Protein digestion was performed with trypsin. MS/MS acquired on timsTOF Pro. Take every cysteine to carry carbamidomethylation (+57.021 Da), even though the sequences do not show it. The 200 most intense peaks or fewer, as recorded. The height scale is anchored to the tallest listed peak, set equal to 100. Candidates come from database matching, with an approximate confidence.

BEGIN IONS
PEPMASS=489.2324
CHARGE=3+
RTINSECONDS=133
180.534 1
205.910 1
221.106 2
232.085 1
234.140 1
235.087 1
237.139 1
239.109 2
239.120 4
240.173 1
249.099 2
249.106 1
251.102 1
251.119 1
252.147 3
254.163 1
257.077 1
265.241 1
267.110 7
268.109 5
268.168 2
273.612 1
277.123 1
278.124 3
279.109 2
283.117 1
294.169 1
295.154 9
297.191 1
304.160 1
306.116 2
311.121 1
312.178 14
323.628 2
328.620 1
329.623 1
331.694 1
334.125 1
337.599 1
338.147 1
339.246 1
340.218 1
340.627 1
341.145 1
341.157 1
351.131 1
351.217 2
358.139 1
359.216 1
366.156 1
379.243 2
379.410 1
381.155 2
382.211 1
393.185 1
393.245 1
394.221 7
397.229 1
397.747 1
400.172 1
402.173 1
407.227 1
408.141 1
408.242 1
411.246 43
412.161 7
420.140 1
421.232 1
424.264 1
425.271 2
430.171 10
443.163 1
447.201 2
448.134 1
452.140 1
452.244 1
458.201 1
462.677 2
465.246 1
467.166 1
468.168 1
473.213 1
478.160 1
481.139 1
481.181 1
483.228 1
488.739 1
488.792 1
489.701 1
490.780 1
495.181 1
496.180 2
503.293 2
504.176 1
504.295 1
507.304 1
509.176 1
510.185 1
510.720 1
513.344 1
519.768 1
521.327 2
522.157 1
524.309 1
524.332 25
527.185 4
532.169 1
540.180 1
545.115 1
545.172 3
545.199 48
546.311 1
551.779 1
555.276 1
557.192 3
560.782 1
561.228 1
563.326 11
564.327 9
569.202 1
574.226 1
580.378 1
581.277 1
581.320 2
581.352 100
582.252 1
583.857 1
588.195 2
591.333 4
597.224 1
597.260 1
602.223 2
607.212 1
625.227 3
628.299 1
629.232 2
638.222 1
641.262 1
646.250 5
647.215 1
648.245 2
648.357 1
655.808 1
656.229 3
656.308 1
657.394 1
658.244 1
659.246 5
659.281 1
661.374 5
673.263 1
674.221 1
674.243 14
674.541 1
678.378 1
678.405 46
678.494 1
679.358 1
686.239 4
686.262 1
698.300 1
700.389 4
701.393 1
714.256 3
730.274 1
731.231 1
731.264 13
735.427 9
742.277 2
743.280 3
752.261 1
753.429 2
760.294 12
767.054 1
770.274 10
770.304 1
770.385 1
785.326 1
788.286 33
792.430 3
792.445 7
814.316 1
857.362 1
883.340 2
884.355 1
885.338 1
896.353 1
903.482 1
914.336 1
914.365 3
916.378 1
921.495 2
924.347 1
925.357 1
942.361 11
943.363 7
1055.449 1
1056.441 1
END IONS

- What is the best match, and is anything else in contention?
  HEYDEGGPGIVHR
How sure: confident
Other possibilities: n/a

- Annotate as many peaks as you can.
  581.35 -> y(5) | 545.20 -> b(4) | 678.41 -> y(6) | 411.25 -> y(3) | 788.29 -> b(7) | 524.33 -> y(4) | 312.18 -> y(2) | 674.24 -> b(5) | 731.26 -> b(6) | 760.29 -> a(7) | 942.36 -> b(9) | 770.27 -> b(7)-H2O | 430.17 -> b(3) | 295.15 -> y(2)-NH3 | 735.43 -> y(7) | 792.45 -> y(8) | 267.11 -> b(2) | 412.16 -> b(3)-H2O | 394.22 -> y(3)-NH3 | 943.36 -> b(9) iso1 | 646.25 -> a(5) | 661.37 -> y(6)-NH3 | 527.19 -> b(4)-H2O | 914.37 -> a(9) | 656.23 -> b(5)-H2O | 462.68 -> b(9)-H2O(2+) | 268.17 -> internal PGI | 249.10 -> b(2)-H2O | 921.50 -> y(9) | 294.17 -> y(2)-H2O | 452.24 -> y(9)-H2O(2+) | 507.30 -> y(4)-NH3 | 504.30 -> internal PGIVH | 1055.45 -> b(10) | 903.48 -> y(9)-H2O | 408.14 -> internal EYD | 328.62 -> b(5)-H2O(2+) | 655.81 -> y(12)-H2O(2+) | 483.23 -> p-H2O(3+) | 656.31 -> y(12)-H2O(2+) iso1 | 925.36 -> b(9)-H2O iso1 | 885.34 -> b(8) | 341.15 -> internal EGGP | 924.35 -> b(9)-H2O

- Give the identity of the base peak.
  m/z 581.352 corresponds to y(5), i.e. the last 5 residues (GIVHR), charge 1+.

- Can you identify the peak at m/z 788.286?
  At m/z 788.286 the ion is b(7), which denotes the first 7 residues (HEYDEGG), charge 1+.